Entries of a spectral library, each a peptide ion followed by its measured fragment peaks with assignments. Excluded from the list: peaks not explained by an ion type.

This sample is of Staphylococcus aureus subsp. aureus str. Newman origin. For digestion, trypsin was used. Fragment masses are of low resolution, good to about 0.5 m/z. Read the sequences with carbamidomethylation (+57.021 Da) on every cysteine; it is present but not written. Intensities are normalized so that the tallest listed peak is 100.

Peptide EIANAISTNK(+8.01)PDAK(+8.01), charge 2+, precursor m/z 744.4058
(226.09 10) <y2>
(314.28 5) <b3>
(410.29 5) <b4-H2O>
(438.24 27) <y4>
(481.29 34) <b5-H2O>
(499.29 13) <b5>
(587.80 14) <y11^2+>
(595.38 10) <b6-NH3>
(623.43 42) <y12^2+>
(679.94 9) <y13^2+>
(735.27 96) <precursor-H2O^2+>
(789.59 15) <y7>
(858.58 8) <y8-H2O>
(876.58 100) <y8>
(877.51 7) <y8 M+1>
(971.68 5) <y9-H2O>
(989.62 55) <y9>
(990.73 4) <y9 M+1>
(1050.75 5) <b10>
(1060.67 18) <y10>
(1174.81 8) <y11>
(1244.78 13) <b12-H2O>
(1245.74 15) <y12>
(1262.83 37) <b12>
(1263.74 5) <b12 M+1>
(1333.82 4) <b13>
Assignment confidence: high, 99%